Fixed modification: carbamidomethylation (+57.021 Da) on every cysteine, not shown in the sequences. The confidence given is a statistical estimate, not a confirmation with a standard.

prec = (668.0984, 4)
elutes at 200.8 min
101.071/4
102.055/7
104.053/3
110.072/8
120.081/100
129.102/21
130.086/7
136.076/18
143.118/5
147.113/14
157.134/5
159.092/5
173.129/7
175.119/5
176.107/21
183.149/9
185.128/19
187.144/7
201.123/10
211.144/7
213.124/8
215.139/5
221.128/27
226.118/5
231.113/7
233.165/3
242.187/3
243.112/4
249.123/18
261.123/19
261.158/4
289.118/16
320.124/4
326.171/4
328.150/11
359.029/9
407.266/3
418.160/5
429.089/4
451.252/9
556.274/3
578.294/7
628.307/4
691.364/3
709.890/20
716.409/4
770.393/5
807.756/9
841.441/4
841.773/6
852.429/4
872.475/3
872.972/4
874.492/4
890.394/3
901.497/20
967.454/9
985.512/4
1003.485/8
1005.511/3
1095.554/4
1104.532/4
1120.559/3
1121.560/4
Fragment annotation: 101.071 [Q immonium], 110.072 [H immonium], 120.081 [F immonium], 129.102 [y1-H2O], 130.086 [y1-NH3], 147.113 [y1], 173.129 [internal-IS-CO], 183.149 [internal-PI-CO], 187.144 [internal-TI-CO], 201.123 [internal-IS], 211.144 [internal-PI], 215.139 [internal-TI], 221.128 [a2], 226.118 [internal-PQ], 231.113 [b2-H2O], 233.165 [internal-FL-CO], 242.187 [y2-H2O], 249.123 [b2], 261.158 [internal-FL], 320.124 [internal-GDF], 326.171 [internal-PID], 407.266 [y3], 709.890 [y12++], 807.756 [y21+++], 841.441 [y22+++], 841.773 [y22+++ isotope], 852.429 [y7], 872.475 [y15++], 872.972 [y15++ isotope], 967.454 [y8], 1095.554 [y9]
Likeliest peptide: FTISDHPQPIDPLLKN[+0.9840]CIGDFLK, 0.90
Mods: deamidation on N16
Elemental formula: C122H189N29O36S
Calculated monoisotopic mass: 2668.3571 Da
Backbone bonds with an ion: 9 of 22
Protein match: Cullin-associated NEDD8-dissociated protein 1 (CAND1, Q86VP6)
Protein positions: 991-1013

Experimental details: The origin of the sample is Homo sapiens. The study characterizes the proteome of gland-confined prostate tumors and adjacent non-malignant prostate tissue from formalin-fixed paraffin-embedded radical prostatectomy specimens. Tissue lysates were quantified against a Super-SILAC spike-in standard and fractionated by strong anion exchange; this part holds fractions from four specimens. Experimental condition: material: prostate tissue (FFPE); method: Super-SILAC spike-in, Q Exactive; extract: whole cell protein extract, FASP, SAX fractionated. Cleavage enzyme: trypsin. Peptides were fragmented with HCD.